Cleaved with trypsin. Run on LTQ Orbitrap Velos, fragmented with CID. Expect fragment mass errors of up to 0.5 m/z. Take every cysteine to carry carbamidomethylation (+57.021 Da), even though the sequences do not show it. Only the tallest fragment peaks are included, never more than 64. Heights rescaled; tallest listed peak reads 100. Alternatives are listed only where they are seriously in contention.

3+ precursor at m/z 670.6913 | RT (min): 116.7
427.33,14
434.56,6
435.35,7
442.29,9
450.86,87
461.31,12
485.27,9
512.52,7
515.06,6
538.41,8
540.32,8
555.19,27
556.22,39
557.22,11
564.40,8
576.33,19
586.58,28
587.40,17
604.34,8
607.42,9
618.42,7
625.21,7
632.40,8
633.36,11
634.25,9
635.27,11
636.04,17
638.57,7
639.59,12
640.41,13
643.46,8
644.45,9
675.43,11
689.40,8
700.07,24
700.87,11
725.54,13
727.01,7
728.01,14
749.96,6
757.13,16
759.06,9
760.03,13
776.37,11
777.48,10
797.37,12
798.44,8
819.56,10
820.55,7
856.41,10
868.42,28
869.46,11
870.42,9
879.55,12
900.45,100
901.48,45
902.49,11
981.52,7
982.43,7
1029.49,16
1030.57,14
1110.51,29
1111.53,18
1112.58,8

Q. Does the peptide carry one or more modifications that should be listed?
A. Yes, a heavy SILAC label on R17.

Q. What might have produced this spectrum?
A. AQQEVLQALEPQVDYLR(+10.01)
ID confidence: confident, 99%

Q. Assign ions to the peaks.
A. 450.86 = y7^2, 461.31 = y3, 556.22 = b5, 557.22 = b5+i, 576.33 = y4, 604.34 = b11^2, 607.42 = y10^2, 675.43 = y5, 728.01 = y12^2, 797.37 = b7, 798.44 = b7+i, 868.42 = b8, 869.46 = b8+i, 900.45 = y7, 901.48 = y7+i, 981.52 = b9, 1029.49 = y8, 1110.51 = b10, 1111.53 = b10+i

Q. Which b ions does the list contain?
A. b5, b7, b8, b9, b10 and b11.

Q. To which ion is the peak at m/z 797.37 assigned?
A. m/z: 797.37 | Ion: b7 | Description: the first 7 residues (AQQEVLQ), charge 1+